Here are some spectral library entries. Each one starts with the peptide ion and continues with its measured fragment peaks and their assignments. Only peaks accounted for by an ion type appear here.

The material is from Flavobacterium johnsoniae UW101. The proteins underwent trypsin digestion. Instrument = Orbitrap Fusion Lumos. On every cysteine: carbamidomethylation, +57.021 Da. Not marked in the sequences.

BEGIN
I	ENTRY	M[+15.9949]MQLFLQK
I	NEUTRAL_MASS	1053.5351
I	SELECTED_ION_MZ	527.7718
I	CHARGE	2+
101.070; 50 = Imm-Q | 120.080; 38 = Imm-F | 129.101; 79 = y1-H2O+ | 130.085; 52 = y1-NH3+ | 147.112; 89 = y1+ | 214.153; 11 = int QL-CO | 215.084; 20 = b2-CH4SO+ | 233.164; 22 = int LF-CO | 242.149; 57 = int QL | 251.087; 16 = a2+
257.160; 57 = y2-H2O+ | 258.144; 95 = y2-NH3+ | 260.105; 12 = int MQ | 261.158; 31 = int LF | 275.170; 70 = y2+ | 279.082; 43 = b2+ | 343.142; 37 = b3-CH4SO+ | 374.244; 15 = int LFL | 388.254; 95 = y3+ | 389.217; 47 = int QLF
407.140; 76 = b3+ | 456.227; 24 = b4-CH4SO+ | 495.774; 43 = parent-CH4SO++ | 502.297; 14 = int QLFL | 519.262; 15 = parent-NH3++ | 520.223; 32 = b4+ | 535.322; 88 = y4+ | 603.292; 24 = b5-CH4SO+ | 648.406; 100 = y5+ | 667.289; 12 = b5+
716.378; 25 = b6-CH4SO+ | 759.437; 68 = y6-NH3+ | 776.463; 66 = y6+ | 907.503; 43 = y7+
END
Assignment confidence: 98%

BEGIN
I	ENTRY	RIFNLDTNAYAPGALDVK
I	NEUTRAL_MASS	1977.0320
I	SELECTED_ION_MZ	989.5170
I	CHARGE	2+
155.080; 14 = int PG | 226.117; 43 = int APG | 228.169; 7 = y2-H2O+ | 246.180; 50 = y2+ | 270.191; 6 = b2+ | 300.154; 6 = int ALD | 339.200; 10 = int PGAL | 343.196; 4 = y3-H2O+ | 361.206; 14 = y3+ | 454.227; 62 = int PGALD
474.289; 12 = y4+ | 523.271; 22 = b9++ | 531.300; 7 = b4+ | 553.297; 4 = int PGALDV | 616.389; 6 = a5+ | 644.383; 8 = b5+ | 681.390; 8 = y7-H2O+ | 699.398; 50 = y7+ | 742.385; 11 = b6-NH3+ | 759.409; 63 = b6+
770.438; 11 = y8+ | 860.457; 7 = b7+ | 957.466; 5 = b8-NH3+ | 974.500; 14 = b8+ | 1017.542; 16 = a9+ | 1028.506; 9 = b9-NH3+ | 1045.534; 50 = b9+ | 1180.601; 47 = a10+ | 1191.575; 7 = b10-NH3+ | 1208.595; 50 = b10+
1251.637; 100 = a11+ | 1262.606; 13 = b11-NH3+ | 1279.631; 93 = b11+ | 1433.708; 6 = b13+ | 1434.706; 6 = b13+ isotope | 1476.746; 18 = a14+ | 1504.739; 12 = b14+ | 1715.829; 4 = b16-NH3+ | 1716.830; 5 = b16-NH3+ isotope | 1732.849; 36 = b16+
END
Assignment confidence: 99%

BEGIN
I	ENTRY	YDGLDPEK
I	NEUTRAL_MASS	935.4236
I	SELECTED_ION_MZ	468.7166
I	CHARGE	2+
129.101; 14 = y1-H2O+ | 136.075; 100 = Imm-Y | 147.112; 15 = y1+ | 199.107; 5 = int PE-CO | 227.102; 8 = int PE | 251.101; 17 = a2+ | 276.154; 6 = y2+ | 279.096; 10 = b2+ | 373.206; 61 = y3+ | 488.230; 7 = y4+
658.336; 22 = y6+ | 773.366; 24 = y7+
END
Assignment confidence: 99%

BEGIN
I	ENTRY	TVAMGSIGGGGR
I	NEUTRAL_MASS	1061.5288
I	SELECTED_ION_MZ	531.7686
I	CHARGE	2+
173.128; 73 = a2+ | 175.089; 5 = int AM-CO | 175.118; 4 = y1+ | 201.122; 41 = b2+ | 203.084; 4 = int AM | 244.165; 30 = a3+ | 272.159; 26 = b3+ | 346.181; 4 = y4+ | 386.176; 3 = y5-NH3+ | 403.203; 24 = b4+
516.286; 9 = y6+ | 523.258; 4 = parent-NH3++ | 603.318; 11 = y7+ | 642.326; 3 = b7-H2O+ | 643.317; 2 = y8-NH3+ | 660.339; 57 = b7+ | 774.354; 2 = y9-NH3+ | 791.378; 33 = y9+ | 844.405; 3 = y10-H2O+ | 845.397; 2 = y10-NH3+
862.414; 100 = y10+
END
Assignment confidence: 99%

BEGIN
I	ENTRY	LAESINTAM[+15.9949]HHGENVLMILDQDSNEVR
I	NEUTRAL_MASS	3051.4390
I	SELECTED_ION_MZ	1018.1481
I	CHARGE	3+
157.133; 28 = a2+ | 175.118; 19 = y1+ | 185.128; 41 = b2+ | 199.070; 7 = int ES-H2O | 201.086; 9 = int AE | 217.081; 6 = int ES | 217.136; 6 = int LM-CO | 245.131; 7 = int LM | 270.107; 9 = int AES-H2O | 274.186; 26 = y2+
275.124; 6 = int HH | 288.118; 11 = int AES | 314.170; 14 = b3+ | 383.191; 25 = b4-H2O+ | 401.201; 18 = b4+ | 496.274; 6 = b5-H2O+ | 517.271; 6 = y4+ | 604.302; 67 = y5+ | 719.326; 21 = y6+ | 761.339; 33 = b14++
802.361; 7 = b15-NH3++ | 810.871; 27 = b15++ | 829.375; 8 = y7-H2O+ | 830.359; 22 = y7-NH3+ | 847.385; 80 = y7+ | 867.412; 17 = b16++ | 944.397; 8 = y8-H2O+ | 945.387; 7 = y8-NH3+ | 962.412; 79 = y8+ | 984.972; 6 = y17++
1058.471; 6 = y9-NH3+ | 1075.495; 100 = y9+ | 1188.577; 55 = y10+ | 1319.616; 65 = y11+ | 1432.700; 37 = y12+ | 1645.803; 7 = y14+ | 1831.871; 16 = y16+ | 1968.928; 7 = y17+
END
Assignment confidence: 99%